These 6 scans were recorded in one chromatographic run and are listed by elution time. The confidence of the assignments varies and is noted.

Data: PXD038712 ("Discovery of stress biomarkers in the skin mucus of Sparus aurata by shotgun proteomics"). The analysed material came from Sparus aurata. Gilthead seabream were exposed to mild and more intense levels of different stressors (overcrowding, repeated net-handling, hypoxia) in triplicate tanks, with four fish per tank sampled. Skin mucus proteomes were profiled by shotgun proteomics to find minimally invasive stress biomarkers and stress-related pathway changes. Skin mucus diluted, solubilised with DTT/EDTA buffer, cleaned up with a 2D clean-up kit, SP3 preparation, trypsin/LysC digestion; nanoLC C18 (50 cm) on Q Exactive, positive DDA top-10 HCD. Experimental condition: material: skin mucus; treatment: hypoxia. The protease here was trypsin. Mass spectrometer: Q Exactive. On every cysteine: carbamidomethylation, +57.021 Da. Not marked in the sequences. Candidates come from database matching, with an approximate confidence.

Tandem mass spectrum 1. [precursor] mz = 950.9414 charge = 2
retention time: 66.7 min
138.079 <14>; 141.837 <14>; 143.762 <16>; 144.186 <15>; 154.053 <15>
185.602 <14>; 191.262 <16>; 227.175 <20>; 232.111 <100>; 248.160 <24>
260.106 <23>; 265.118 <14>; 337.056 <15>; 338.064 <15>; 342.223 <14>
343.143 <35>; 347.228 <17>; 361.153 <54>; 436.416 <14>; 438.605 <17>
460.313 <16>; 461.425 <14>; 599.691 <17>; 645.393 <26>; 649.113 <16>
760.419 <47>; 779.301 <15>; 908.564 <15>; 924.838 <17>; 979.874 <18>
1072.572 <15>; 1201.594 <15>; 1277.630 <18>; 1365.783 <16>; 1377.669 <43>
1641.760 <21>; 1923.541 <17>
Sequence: unknown

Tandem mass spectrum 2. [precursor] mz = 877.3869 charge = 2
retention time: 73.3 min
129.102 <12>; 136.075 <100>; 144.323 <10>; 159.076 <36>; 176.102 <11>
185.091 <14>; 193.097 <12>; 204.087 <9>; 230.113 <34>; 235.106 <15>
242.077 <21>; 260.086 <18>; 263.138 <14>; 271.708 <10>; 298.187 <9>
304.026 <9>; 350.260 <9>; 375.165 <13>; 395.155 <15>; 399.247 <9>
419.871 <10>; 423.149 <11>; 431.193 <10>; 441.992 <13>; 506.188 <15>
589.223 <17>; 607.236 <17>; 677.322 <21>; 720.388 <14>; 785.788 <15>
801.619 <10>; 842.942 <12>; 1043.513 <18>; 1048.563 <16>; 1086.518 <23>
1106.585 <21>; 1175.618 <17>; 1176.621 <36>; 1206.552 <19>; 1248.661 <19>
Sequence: unassigned

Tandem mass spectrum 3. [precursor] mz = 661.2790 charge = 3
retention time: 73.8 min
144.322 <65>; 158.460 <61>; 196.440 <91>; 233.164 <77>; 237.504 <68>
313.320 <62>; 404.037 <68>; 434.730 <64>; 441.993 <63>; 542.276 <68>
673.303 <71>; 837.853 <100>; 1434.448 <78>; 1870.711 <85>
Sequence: none found

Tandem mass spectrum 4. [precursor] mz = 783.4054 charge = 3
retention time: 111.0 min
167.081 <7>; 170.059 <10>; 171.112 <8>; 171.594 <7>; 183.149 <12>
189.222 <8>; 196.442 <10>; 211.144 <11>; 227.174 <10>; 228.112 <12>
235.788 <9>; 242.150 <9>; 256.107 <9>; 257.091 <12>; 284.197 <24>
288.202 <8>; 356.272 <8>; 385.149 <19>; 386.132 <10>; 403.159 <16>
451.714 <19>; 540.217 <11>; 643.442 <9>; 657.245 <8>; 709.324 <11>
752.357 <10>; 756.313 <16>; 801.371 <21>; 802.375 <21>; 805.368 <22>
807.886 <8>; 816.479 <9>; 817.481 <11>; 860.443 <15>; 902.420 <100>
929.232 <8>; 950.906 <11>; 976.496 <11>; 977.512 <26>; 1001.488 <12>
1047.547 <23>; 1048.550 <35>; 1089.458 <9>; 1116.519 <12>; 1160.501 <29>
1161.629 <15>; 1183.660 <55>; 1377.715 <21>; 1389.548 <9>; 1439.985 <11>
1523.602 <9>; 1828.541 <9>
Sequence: unassigned

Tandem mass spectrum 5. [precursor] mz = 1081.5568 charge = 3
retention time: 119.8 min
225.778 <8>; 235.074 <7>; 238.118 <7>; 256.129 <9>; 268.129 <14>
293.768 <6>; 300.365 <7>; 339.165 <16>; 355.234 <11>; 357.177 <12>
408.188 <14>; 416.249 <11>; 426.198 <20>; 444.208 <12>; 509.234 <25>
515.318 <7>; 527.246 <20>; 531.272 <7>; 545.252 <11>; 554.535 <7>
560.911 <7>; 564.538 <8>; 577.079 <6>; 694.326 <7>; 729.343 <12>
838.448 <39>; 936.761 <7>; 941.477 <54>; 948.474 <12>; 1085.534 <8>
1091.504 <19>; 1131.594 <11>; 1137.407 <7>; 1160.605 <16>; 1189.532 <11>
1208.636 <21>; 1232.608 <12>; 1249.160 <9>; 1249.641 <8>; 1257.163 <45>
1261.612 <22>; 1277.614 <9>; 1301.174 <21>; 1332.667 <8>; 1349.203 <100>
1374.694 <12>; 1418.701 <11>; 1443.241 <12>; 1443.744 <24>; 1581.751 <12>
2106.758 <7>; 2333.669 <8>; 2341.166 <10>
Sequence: none found

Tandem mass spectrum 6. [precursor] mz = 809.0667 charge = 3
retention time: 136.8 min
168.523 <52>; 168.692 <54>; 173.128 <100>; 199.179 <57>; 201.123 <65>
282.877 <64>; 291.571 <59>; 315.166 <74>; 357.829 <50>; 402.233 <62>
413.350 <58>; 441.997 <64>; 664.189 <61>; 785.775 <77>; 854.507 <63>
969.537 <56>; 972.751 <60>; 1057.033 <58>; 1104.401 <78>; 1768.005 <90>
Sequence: not identified